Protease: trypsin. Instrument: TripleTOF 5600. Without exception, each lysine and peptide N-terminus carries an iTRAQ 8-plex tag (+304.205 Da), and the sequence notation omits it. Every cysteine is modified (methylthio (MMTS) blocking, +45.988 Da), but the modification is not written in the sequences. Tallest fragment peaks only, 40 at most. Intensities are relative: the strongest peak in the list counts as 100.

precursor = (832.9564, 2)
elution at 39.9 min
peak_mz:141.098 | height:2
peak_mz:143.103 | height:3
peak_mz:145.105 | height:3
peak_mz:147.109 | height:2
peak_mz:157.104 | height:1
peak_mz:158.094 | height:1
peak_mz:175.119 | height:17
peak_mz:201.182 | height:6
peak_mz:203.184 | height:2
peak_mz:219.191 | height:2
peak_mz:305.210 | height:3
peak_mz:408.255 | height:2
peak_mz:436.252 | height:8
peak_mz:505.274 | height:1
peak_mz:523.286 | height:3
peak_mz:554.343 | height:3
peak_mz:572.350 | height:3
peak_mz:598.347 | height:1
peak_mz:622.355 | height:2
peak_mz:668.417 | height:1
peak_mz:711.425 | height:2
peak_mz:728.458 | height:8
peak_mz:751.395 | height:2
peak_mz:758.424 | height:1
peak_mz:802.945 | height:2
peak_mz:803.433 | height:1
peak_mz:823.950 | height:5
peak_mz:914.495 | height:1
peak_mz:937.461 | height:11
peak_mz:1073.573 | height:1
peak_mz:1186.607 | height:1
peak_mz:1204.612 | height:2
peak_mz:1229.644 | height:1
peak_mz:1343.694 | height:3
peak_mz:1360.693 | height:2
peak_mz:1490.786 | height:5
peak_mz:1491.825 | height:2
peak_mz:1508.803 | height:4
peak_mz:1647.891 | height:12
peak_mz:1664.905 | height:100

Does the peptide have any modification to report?
No, there is none to report.

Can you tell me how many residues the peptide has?
12 residues.

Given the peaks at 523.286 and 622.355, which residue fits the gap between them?
Between the peaks lies a gap of 99.069, matching valine (V), for which the residue mass is 99.068.

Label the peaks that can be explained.
175.119 y1 +R, 728.458 y6, 1229.644 y11, 436.252 b1 +M, 523.286 b2 +S, 622.355 b3 +V, 751.395 b4 +E, 937.461 b6 +AD, 1490.786 b11, 158.094 y1-NH3, 598.347 y5-NH3, 711.425 y6-NH3, 505.274 b2-H2O, 408.255 a1, 823.950 prec-H2O++, 1664.905 prec, 305.210 whole tag

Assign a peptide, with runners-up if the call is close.
MSVEADINGLRR
Certainty: 0.99